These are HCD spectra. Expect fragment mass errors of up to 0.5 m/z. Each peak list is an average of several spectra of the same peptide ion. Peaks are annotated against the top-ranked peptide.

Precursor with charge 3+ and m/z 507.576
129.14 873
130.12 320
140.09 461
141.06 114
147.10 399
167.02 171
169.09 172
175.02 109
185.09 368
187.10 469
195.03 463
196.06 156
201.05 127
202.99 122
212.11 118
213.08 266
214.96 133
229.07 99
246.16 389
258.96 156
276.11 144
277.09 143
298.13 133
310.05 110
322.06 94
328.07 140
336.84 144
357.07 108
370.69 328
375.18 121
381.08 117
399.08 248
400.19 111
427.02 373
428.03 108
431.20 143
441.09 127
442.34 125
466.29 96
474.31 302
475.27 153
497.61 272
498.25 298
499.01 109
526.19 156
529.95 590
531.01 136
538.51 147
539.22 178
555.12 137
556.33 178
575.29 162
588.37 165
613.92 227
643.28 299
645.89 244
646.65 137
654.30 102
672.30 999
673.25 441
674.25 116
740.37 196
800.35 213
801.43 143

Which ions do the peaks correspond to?
129.14: y1-H2O
147.10: y1
202.99: a2
213.08: b2-H2O
246.16: y2
336.84: y6++
375.18: y3
474.31: y8++
575.29: y5
588.37: y10++
645.89: y11++
672.30: y6
673.25: y6 iso1
800.35: y7

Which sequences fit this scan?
{"ETDVEM[+15.9949]KPAEEVK": "high"}